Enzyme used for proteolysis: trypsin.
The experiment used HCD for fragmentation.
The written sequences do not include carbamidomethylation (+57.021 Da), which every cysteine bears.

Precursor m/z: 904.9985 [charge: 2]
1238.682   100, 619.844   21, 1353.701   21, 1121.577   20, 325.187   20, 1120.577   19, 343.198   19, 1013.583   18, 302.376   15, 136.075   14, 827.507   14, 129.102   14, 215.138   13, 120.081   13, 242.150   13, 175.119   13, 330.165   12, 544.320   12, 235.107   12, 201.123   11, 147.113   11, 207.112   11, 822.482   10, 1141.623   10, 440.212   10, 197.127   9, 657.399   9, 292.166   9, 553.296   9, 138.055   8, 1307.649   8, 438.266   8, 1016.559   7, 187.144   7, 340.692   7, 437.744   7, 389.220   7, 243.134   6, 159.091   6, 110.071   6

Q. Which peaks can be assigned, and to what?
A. y(1) = 175.119, int LT-CO = 187.144, int LT-H2O = 197.127, int LT = 215.138, b(3) = 242.150, b(4)-H2O = 325.187, int TLD = 330.165, b(4) = 343.198, b(5)-H2O = 438.266, y(5) = 544.320, b(6)-H2O = 553.296, y(13) 2+ = 619.844, y(6) = 657.399, y(8) = 827.507, y(10) = 1013.583, y(12) = 1141.623, y(13) = 1238.682, y(14) = 1353.701

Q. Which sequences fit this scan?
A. GALTLDPGAGEAVLGAQLR (high)

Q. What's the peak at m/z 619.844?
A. The signal at m/z 619.844 is annotated y(13) 2+: the last 13 residues (PGAGEAVLGAQLR), charge 2+.

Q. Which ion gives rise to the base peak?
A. m/z 1238.682 corresponds to y(13), i.e. the last 13 residues (PGAGEAVLGAQLR), charge 1+.